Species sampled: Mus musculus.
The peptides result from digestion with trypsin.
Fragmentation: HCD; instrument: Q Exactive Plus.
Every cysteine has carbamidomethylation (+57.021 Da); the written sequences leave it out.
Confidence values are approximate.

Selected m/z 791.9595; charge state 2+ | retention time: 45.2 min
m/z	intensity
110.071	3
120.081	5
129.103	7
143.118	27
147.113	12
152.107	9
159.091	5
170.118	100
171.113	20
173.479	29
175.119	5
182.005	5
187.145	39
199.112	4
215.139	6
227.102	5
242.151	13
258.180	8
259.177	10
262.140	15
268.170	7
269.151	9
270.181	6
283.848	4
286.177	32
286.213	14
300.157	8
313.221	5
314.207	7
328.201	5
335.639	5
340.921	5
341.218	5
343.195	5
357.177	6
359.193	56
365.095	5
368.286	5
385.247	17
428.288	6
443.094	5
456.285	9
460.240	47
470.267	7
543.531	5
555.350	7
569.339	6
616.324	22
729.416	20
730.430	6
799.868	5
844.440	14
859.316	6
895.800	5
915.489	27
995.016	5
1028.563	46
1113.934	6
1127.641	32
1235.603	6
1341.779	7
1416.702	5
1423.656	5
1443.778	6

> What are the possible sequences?
GIAK[+86.0368]VLADLGVTPDK
Match probability: 0.90
Alternatives: -

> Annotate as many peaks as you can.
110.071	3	?
120.081	5	?
129.103	7	y1-H2O
143.118	27	a2
147.113	12	y1
152.107	9	?
159.091	5	?
170.118	100	?
171.113	20	b2
173.479	29	?
175.119	5	?
182.005	5	?
187.145	39	?
199.112	4	?
215.139	6	?
227.102	5	?
242.151	13	b3
258.180	8	internal-AK[+86.0368]-CO
259.177	10	?
262.140	15	y2
268.170	7	?
269.151	9	?
270.181	6	internal-LGV
283.848	4	?
286.177	32	internal-AK[+86.0368]
286.213	14	internal-K[+86.0368]V-CO
300.157	8	internal-LAD
313.221	5	?
314.207	7	internal-K[+86.0368]V
328.201	5	?
335.639	5	?
340.921	5	?
341.218	5	?
343.195	5	?
357.177	6	internal-ADLG
359.193	56	y3
365.095	5	?
368.286	5	?
385.247	17	internal-AK[+86.0368]V
428.288	6	a4
443.094	5	?
456.285	9	b4
460.240	47	y4
470.267	7	?
543.531	5	?
555.350	7	b5
569.339	6	?
616.324	22	y6
729.416	20	y7
730.430	6	?
799.868	5	?
844.440	14	y8
859.316	6	?
895.800	5	?
915.489	27	y9
995.016	5	?
1028.563	46	y10
1113.934	6	?
1127.641	32	y11
1235.603	6	?
1341.779	7	y12
1416.702	5	?
1423.656	5	?
1443.778	6	?

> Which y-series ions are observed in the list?
y1, y2, y3, y4, y6, y7, y8, y9, y10, y11 and y12.

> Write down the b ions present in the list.
b2, b3, b4 and b5.